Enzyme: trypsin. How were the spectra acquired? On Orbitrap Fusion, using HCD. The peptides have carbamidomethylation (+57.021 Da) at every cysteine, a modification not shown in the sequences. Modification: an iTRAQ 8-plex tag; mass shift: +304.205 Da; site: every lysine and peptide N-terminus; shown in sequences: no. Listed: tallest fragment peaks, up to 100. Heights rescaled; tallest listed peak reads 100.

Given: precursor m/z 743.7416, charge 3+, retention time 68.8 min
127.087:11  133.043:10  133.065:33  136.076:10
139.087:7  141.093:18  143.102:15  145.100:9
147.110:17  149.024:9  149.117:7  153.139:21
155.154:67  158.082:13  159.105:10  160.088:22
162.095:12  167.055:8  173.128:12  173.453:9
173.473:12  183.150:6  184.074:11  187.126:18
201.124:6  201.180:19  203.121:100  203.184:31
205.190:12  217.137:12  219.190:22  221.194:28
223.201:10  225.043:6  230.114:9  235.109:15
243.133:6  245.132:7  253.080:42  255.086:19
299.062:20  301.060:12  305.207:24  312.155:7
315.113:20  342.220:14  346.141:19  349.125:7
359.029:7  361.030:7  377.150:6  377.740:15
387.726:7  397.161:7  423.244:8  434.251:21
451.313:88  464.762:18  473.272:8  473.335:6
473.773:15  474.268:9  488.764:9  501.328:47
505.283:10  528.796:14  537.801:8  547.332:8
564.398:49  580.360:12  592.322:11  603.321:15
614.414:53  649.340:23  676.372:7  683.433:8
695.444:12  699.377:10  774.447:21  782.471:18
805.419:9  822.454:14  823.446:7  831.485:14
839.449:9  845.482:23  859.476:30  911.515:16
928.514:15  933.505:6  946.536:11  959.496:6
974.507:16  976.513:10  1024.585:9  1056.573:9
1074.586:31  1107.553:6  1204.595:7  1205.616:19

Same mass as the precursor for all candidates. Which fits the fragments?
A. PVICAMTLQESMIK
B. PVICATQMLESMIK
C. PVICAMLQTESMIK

B, i.e. PVICATQMLESMIK. The number of matched b and y ions is 10 for A, 13 for B and 10 for C.

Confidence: near certain, 99%
Annotated peaks: 451.313: y1+; 614.414: b3+; 564.398: y2+; 501.328: b2+; 1074.586: b7+; 845.482: b5+; 774.447: b4+; 1205.616: b8+; 782.471: y4+; 911.515: y5+; 928.514: b6-H2O+; 695.444: y3+; 946.536: b6+; 133.043: imm. C(cam); 1056.573: b7-H2O+; 1024.585: y6+; 473.335: a2+